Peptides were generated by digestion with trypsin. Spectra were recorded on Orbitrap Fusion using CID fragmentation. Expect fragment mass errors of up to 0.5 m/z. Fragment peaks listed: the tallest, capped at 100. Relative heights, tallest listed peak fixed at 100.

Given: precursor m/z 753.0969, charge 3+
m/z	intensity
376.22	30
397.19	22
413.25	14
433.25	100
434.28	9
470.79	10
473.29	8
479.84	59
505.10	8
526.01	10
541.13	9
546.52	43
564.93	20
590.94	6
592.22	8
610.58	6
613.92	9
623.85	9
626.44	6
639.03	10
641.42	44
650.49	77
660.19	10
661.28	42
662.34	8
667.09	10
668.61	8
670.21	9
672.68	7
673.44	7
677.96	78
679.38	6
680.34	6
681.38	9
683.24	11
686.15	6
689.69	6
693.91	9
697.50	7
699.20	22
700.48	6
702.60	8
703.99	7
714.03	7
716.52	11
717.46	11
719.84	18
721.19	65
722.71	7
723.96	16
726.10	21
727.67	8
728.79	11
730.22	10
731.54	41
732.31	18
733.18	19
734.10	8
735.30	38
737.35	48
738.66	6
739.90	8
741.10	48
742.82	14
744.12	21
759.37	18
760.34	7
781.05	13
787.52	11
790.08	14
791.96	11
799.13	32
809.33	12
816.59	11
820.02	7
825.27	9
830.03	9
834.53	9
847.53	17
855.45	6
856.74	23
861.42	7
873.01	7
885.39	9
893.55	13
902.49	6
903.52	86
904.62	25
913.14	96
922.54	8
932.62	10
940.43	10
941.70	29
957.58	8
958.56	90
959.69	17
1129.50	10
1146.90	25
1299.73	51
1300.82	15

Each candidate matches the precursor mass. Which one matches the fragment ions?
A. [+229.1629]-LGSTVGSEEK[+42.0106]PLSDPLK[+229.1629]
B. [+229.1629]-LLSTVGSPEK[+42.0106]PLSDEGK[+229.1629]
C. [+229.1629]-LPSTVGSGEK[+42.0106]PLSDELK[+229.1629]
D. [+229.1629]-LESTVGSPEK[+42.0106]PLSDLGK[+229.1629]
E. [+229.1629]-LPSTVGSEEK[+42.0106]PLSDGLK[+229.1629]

[+229.1629]-LESTVGSPEK[+42.0106]PLSDLGK[+229.1629], labeled D.

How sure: secure
Ion assignments: 433.25 = y2 | 913.14 = b15^2 | 958.56 = y7 | 903.52 = b7 | 677.96 = y10^2 | 650.49 = b10^2 | 721.19 = y11^2 | 479.84 = y7^2 | 1299.73 = b10 | 641.42 = b10-H2O^2 | 546.52 = y3 | 661.28 = y4 | 799.13 = b13^2 | 376.22 = y1 | 941.70 = b16^2 | 904.62 = b7 13C | 856.74 = b14^2 | 699.20 = b11^2 | 564.93 = y8^2 | 759.37 = b5 | 959.69 = y7 13C | 847.53 = b14-H2O^2 | 1300.82 = b10 13C | 790.08 = b13-H2O^2 | 893.55 = y15^2 | 816.59 = b6 | 932.62 = b16-H2O^2 | 1129.50 = b9 | 434.28 = y2 13C | 662.34 = y4 13C | 861.42 = y6 | 760.34 = b5 13C